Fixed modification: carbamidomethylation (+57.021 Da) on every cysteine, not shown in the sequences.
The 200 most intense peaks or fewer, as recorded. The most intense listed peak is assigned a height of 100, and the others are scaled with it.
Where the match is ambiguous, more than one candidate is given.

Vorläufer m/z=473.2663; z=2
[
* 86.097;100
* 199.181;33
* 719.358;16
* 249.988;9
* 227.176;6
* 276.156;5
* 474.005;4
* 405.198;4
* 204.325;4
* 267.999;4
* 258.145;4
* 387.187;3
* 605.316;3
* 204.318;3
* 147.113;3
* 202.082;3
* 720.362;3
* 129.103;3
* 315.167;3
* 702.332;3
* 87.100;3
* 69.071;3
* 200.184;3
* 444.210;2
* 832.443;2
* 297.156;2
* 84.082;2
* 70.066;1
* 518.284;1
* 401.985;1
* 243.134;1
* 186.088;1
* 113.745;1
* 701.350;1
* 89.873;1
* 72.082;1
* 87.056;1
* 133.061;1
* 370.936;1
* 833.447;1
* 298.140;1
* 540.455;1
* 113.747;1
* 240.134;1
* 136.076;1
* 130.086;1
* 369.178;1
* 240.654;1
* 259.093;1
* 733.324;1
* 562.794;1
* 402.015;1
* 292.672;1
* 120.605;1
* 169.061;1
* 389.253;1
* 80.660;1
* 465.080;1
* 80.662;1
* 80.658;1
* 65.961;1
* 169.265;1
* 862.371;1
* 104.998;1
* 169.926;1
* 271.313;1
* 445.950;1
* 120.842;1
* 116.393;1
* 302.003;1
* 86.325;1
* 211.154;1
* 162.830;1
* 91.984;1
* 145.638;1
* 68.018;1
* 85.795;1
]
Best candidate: IINSLEEK 99%
Formula: C41H72N10O15
Calculated mass: 944.5179 Da
Error: +0.2 ppm
Intensity explained: 81%
Neutral mass: 944.518 Da
Order not shown by the fragments: none
Assigned peaks:
| m/z | ion |
|---|---|
| 86.097 | L/I immonium |
| 199.181 | a2 |
| 719.358 | y6 |
| 227.176 | b2 |
| 276.156 | y2 |
| 405.198 | y3 |
| 258.145 | y2-18 |
| 387.187 | y3-18 |
| 605.316 | y5 |
| 147.113 | y1 |
| 202.082 | NS internal |
| 720.362 | y6 isotope |
| 129.103 | y1-18 |
| 315.167 | INS internal |
| 702.332 | y6-17 |
| 87.100 | L/I immonium isotope |
| 200.184 | a2 isotope |
| 444.210 | NSLE internal |
| 832.443 | y7 |
| 297.156 | INS-18 internal |
| 84.082 | K-17 immonium |
| 518.284 | y4 |
| 243.134 | LE internal |
| 701.350 | y6-18 |
| 87.056 | N immonium |
| 833.447 | y7 isotope |
| 130.086 | y1-17 |
| 259.093 | EE internal |

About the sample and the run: The digestion used trypsin. The experiment used Q Exactive as its mass spectrometer.